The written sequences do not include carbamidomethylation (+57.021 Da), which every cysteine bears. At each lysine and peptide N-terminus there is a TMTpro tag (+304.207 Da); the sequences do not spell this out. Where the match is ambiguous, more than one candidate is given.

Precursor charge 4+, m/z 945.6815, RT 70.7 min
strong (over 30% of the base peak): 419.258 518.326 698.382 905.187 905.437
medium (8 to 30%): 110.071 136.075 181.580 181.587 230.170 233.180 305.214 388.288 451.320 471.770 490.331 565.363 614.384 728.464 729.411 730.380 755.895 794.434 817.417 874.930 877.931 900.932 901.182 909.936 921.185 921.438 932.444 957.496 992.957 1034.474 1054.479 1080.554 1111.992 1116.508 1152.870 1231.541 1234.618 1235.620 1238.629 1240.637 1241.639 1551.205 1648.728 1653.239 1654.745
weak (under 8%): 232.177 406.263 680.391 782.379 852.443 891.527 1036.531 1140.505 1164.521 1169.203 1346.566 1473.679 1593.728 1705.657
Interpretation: NVPLYNERNNDDDEDDGISS(+79.97)TM(+15.99)RDYK, tentative, 40%; else NVPLYNERNNDDDEDDGIS(+79.97)STM(+15.99)RDYK, speculative, 35%; else NVPLYNERNNDDDEDDGISST(+79.97)M(+15.99)RDYK, speculative, 20%
The fragments leave the site open.
From protein: U1 small nuclear ribonucleoprotein 70 kDa homolog, putative (PF3D7_1367100, Q8ID37)
Neutral mass: 3778.697 Da
Peak labels for the leading candidate: 136.075: imm. Y, 305.214: tag ion, 419.258: b1, 451.320: y1, 490.331: a2, 518.326: b2, 614.384: y2, 728.464: b4, 729.411: y3, 730.380: y10-H3PO4^2, 817.417: b11^2, 874.930: b12^2, 891.527: b5, 909.936: y13-H3PO4^2, 921.185: precursor-H3PO4^4, 921.438: precursor-H3PO4^4 iso1, 932.444: b13^2, 1054.479: b15^2, 1111.992: b16^2, 1140.505: b17^2, 1654.745: y11-H2O

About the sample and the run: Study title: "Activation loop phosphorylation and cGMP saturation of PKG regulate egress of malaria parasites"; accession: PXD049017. This sample is of Plasmodium falciparum 3D7 origin. The sample: strain: 3D7; material: schizonts; treatment: compound 2 for 2 h then washout for 15 min; extract: phosphopeptides (SMOAC TiO2 and Fe-NTA), high pH reversed-phase fraction; tmt mix: PKG-GFP control, pkg T695A and pkg T695E lines (rapamycin treated), 3 biological x 2 technical replicates; fraction: 4. The proteins had been digested by trypsin. Spectra were acquired by HCD fragmentation; the instrument was Orbitrap Eclipse.